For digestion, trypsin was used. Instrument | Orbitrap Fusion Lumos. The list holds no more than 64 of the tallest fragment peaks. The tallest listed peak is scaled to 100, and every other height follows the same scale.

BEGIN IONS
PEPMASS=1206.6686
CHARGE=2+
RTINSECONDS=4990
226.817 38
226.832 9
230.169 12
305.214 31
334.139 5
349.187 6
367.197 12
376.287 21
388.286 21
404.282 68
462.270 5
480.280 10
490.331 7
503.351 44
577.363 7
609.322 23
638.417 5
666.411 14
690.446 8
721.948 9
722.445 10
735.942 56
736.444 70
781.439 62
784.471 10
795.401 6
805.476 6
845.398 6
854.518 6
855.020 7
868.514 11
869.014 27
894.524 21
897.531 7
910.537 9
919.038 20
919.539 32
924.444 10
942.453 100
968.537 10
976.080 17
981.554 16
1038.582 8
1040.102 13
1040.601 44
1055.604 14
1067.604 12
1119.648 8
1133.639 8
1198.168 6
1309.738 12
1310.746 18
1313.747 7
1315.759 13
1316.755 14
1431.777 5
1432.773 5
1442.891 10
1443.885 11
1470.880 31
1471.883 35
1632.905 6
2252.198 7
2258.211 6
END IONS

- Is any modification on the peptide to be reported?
  Yep: a TMTpro tag on the N-terminus and a TMTpro tag on K8.

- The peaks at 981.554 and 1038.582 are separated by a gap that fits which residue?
  With a residue mass of 57.021, glycine (G) matches the gap of 57.028.

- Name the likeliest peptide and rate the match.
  {"(tmtpro)-VVYDISGK(tmtpro)PPATIEWE": "99%"}

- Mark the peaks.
  tag ion at 305.21 | y2+ at 334.14 | internal PPAT at 367.20 | a1+ at 376.29 | b1+ at 404.28 | internal PPATI at 480.28 | internal GK(tmtpro) at 490.33 | b2+ at 503.35 | internal SGK(tmtpro) at 577.36 | internal PPATIE at 609.32 | a3+ at 638.42 | b3+ at 666.41 | internal ISGK(tmtpro) at 690.45 | b8++ at 735.94 | b8++ M+1 at 736.44 | b4+ at 781.44 | b9++ at 784.47 | y7+ at 845.40 | b11++ at 868.51 | b5+ at 894.52 | b12++ at 919.04 | b12++ M+1 at 919.54 | y8-H2O+ at 924.44 | y8+ at 942.45 | b6+ at 981.55 | b7+ at 1038.58 | b14++ at 1040.10 | y10+ at 1431.78 | y10+ M+1 at 1432.77 | a8+ at 1442.89 | a8+ M+1 at 1443.89 | b8+ at 1470.88 | b8+ M+1 at 1471.88

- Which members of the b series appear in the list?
  b1, b2, b3, b4, b5, b6, b7, b8, b9, b11, b12 and b14.

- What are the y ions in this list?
  y2, y7, y8 and y10.

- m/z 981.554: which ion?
  The signal at m/z 981.554 is annotated b6+: the first 6 residues (VVYDIS), charge 1+.